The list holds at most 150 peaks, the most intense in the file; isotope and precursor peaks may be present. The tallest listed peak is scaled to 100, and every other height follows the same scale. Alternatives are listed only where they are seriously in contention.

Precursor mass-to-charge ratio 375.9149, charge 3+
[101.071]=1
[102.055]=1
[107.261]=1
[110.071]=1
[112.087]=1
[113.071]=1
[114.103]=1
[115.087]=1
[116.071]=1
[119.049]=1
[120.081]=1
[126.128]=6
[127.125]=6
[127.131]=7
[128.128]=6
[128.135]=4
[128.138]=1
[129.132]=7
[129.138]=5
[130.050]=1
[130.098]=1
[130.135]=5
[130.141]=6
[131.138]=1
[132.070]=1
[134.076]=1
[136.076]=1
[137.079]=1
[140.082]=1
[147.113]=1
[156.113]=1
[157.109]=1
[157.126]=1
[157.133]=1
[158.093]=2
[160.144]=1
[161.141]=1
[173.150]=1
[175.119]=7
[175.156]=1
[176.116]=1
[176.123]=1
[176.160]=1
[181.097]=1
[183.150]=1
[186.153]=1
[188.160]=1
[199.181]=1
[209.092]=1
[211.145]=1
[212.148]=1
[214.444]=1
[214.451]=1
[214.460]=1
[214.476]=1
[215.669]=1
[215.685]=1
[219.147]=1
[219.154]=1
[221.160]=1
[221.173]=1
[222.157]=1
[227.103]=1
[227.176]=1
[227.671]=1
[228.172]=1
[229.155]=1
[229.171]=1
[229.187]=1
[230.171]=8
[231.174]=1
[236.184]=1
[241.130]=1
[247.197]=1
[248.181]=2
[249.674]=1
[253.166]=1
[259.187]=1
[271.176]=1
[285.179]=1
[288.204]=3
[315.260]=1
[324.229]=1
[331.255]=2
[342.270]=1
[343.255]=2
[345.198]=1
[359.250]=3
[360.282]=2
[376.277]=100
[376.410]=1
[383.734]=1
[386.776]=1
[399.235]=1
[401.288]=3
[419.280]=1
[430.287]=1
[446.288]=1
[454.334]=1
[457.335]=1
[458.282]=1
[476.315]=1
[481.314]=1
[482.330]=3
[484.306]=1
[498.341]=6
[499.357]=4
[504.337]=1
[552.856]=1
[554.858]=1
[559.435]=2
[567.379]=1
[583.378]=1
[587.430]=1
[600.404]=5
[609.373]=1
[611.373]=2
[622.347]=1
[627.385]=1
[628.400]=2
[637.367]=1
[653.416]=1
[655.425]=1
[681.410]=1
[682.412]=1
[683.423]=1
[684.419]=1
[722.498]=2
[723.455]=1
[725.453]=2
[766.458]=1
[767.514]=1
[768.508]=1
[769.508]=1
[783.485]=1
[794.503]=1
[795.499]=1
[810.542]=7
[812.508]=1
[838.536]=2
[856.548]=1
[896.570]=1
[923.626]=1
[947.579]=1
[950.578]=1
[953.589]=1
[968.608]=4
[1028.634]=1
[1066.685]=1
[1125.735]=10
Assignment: [TMT6plex]-LREPLLR
Certainty: almost certain, 98%
Formula: C48[13C]4H93N14[15N]O12; Monoisotopic mass: 1124.7233 Da; Intensity explained: 48%; Bonds covered: 6 of 6; Organism: Homo sapiens; Residues the ladder does not order: none
Explained peaks: 175.119 y1+, 288.204 y2+, 401.288 y3+, 498.341 y4+, 249.674 y4++, 627.385 y5+, 783.485 y6+, 343.255 b1+, 499.357 b2+, 628.400 b3+, 725.453 b4+, 838.536 b5+, 476.315 b6++, 157.109 y1-H2O+, 158.093 y1-NH3+, 271.176 y2-NH3+, 481.314 y4-NH3+, 609.373 y5-H2O+, 766.458 y6-NH3+, 383.734 y6-NH3++, 482.330 b2-NH3+, 611.373 b3-NH3+, 315.260 a1+, 600.404 a3+, 810.542 a5+, 1125.735 prec+, 183.150 int PL-CO, 199.181 int LL-CO, 209.092 int EP-H2O, 211.145 int PL, 227.103 int EP, 227.176 int LL, 324.229 int PLL, 102.055 Imm-E, 112.087 Imm-R-NH3, 230.171 cleaved tag, 126.128 reporter, 127.125 reporter, 127.131 reporter, 128.128 reporter, 128.135 reporter, 128.138 reporter, 129.132 reporter, 129.138 reporter, 130.135 reporter, 130.141 reporter, 131.138 reporter, 176.123 y1+ isotope, 212.148 int PL isotope, 231.174 cleaved tag isotope

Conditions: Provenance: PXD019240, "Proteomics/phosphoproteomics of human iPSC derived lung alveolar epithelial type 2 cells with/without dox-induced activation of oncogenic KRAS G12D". Biological source: Homo sapiens. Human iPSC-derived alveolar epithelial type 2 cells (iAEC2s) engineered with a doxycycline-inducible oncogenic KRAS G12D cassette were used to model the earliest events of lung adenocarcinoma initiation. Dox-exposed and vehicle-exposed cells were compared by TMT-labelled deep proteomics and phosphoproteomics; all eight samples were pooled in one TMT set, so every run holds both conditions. Sample conditions: strain: iPSC line with NKX2-1 GFP and SFTPC tdTomato reporters; material: iPSC-derived alveolar epithelial type 2 cells; genotype: doxycycline-inducible KRAS G12D in AAVS1; extract: whole proteome; tmt mix: doxycycline vs vehicle. Cleavage enzyme: trypsin. MS/MS acquired on Q Exactive HF-X. Fragment m/z values are singly charged equivalents where a charge could be assigned, and as recorded otherwise.